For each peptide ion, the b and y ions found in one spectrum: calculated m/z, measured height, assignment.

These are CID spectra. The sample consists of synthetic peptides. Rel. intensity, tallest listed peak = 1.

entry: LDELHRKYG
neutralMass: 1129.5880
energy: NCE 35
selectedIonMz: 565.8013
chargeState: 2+
msms:
- x: 229.118
  i: 0.09
  annotation: "b(2)"
- x: 239.103
  i: 0.04
  annotation: "y(2)"
- x: 304.656
  i: 0.01
  annotation: "b(5)^2"
- x: 330.682
  i: 0.06
  annotation: "y(5)^2"
- x: 358.161
  i: 0.18
  annotation: "b(3)"
- x: 367.198
  i: 0.08
  annotation: "y(3)"
- x: 382.706
  i: 0.02
  annotation: "b(6)^2"
- x: 387.224
  i: 0.15
  annotation: "y(6)^2"
- x: 446.754
  i: 0.38
  annotation: "b(7)^2"
- x: 451.746
  i: 0.84
  annotation: "y(7)^2"
- x: 471.245
  i: 0.17
  annotation: "b(4)"
- x: 509.259
  i: 0.30
  annotation: "y(8)^2"
- x: 523.299
  i: 0.25
  annotation: "y(4)"
- x: 528.285
  i: 1.00
  annotation: "b(8)^2"
- x: 608.304
  i: 0.09
  annotation: "b(5)"
- x: 660.358
  i: 0.33
  annotation: "y(5)"
- x: 764.405
  i: 0.09
  annotation: "b(6)"
- x: 773.442
  i: 0.18
  annotation: "y(6)"
- x: 892.500
  i: 0.06
  annotation: "b(7)"
- x: 902.484
  i: 0.07
  annotation: "y(7)"
- x: 1017.511
  i: 0.02
  annotation: "y(8)"

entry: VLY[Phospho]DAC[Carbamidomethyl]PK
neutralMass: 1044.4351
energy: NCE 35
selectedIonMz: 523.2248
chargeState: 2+
msms:
- x: 213.160
  i: 0.16
  annotation: "b(2)"
- x: 244.166
  i: 0.04
  annotation: "y(2)"
- x: 404.196
  i: 0.04
  annotation: "y(3)"
- x: 417.149
  i: 0.18
  annotation: "y(6)^2"
- x: 456.189
  i: 0.06
  annotation: "b(3)"
- x: 473.691
  i: 0.32
  annotation: "y(7)^2"
- x: 475.233
  i: 0.10
  annotation: "y(4)"
- x: 571.216
  i: 0.07
  annotation: "b(4)"
- x: 590.260
  i: 0.07
  annotation: "y(5)"
- x: 642.253
  i: 0.01
  annotation: "b(5)"
- x: 802.284
  i: 0.03
  annotation: "b(6)"
- x: 833.290
  i: 1.00
  annotation: "y(6)"
- x: 946.374
  i: 0.07
  annotation: "y(7)"

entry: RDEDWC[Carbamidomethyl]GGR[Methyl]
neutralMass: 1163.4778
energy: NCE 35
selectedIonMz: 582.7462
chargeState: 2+
msms:
- x: 189.135
  i: 0.02
  annotation: "y(1)"
- x: 272.135
  i: 0.09
  annotation: "b(2)"
- x: 303.178
  i: 0.02
  annotation: "y(3)"
- x: 401.178
  i: 0.08
  annotation: "b(3)"
- x: 463.208
  i: 0.03
  annotation: "y(4)"
- x: 516.205
  i: 0.92
  annotation: "b(4)"
- x: 649.287
  i: 1.00
  annotation: "y(5)"
- x: 702.284
  i: 0.05
  annotation: "b(5)"
- x: 764.314
  i: 0.12
  annotation: "y(6)"
- x: 862.315
  i: 0.05
  annotation: "b(6)"
- x: 893.357
  i: 0.12
  annotation: "y(7)"
- x: 919.336
  i: 0.04
  annotation: "b(7)"
- x: 976.358
  i: 0.12
  annotation: "b(8)"
- x: 1008.384
  i: 0.06
  annotation: "y(8)"

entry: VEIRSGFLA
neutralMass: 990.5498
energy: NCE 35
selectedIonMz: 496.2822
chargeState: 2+
msms:
- x: 203.139
  i: 0.09
  annotation: "y(2)"
- x: 229.118
  i: 0.17
  annotation: "b(2)"
- x: 342.202
  i: 0.03
  annotation: "b(3)"
- x: 350.207
  i: 0.02
  annotation: "y(3)"
- x: 382.227
  i: 0.01
  annotation: "y(7)^2"
- x: 395.216
  i: 0.09
  annotation: "b(7)^2"
- x: 446.748
  i: 0.02
  annotation: "y(8)^2"
- x: 451.758
  i: 1.00
  annotation: "b(8)^2"
- x: 642.357
  i: 0.03
  annotation: "b(6)"
- x: 650.362
  i: 0.05
  annotation: "y(6)"
- x: 763.446
  i: 0.35
  annotation: "y(7)"
- x: 789.425
  i: 0.31
  annotation: "b(7)"
- x: 892.489
  i: 0.02
  annotation: "y(8)"
- x: 902.509
  i: 0.06
  annotation: "b(8)"

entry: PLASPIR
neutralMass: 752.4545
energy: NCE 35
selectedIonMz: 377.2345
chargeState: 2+
msms:
- x: 175.119
  i: 0.02
  annotation: "y(1)"
- x: 211.144
  i: 0.28
  annotation: "b(2)"
- x: 282.181
  i: 0.08
  annotation: "b(3)"
- x: 369.213
  i: 0.04
  annotation: "b(4)"
- x: 385.256
  i: 0.07
  annotation: "y(3)"
- x: 472.288
  i: 0.16
  annotation: "y(4)"
- x: 543.325
  i: 1.00
  annotation: "y(5)"
- x: 579.350
  i: 0.01
  annotation: "b(6)"
- x: 656.409
  i: 0.13
  annotation: "y(6)"